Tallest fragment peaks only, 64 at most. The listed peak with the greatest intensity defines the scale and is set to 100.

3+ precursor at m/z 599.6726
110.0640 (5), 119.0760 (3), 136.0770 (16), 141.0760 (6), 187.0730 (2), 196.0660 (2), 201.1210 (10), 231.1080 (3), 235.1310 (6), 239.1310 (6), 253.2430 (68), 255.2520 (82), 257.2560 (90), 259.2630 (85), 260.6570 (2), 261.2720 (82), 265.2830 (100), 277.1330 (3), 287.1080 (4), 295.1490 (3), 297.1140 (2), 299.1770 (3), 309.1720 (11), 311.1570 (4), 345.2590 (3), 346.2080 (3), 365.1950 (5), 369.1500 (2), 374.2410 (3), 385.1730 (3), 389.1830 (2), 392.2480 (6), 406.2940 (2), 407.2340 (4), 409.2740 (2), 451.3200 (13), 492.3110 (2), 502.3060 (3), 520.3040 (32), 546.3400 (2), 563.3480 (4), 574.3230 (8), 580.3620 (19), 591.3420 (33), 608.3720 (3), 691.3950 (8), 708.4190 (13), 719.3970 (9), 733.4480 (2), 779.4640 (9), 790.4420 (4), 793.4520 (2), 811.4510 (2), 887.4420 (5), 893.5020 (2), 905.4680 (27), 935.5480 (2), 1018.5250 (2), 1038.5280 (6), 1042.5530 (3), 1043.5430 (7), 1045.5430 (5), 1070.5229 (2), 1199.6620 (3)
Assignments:
b1 392.2480
y1 451.3200
a2 492.3110
b2 520.3040
a3 563.3480
b3-NH3 574.3230
y2 580.3620
b3 591.3420
y3-NH3 691.3950
y3 708.4190
b4 719.3970
y4 779.4640
b5 790.4420
b6-H2O 887.4420
b6 905.4680
Hits:
1. [TMTpro]-SQAQADLAQEK[TMTpro]	99%
Modified residues: a TMTpro tag on the N-terminus and a TMTpro tag on K11; Elemental formula: C64[13C]14H131N17[15N]4O26; Explained intensity: 22%; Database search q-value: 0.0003; Measured neutral mass: 1795.996 Da; Order not fixed by the main ion series: none

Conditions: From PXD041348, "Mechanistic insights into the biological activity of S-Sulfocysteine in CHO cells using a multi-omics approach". The analysed material came from Cricetulus griseus. Sample conditions: run type: fraction series; strain: CHO-K1 GS; material: cells; extract: tryptic peptides, high pH reversed-phase fraction; fraction: fraction 1. For digestion, trypsin was used. Source instrument: timsTOF Pro.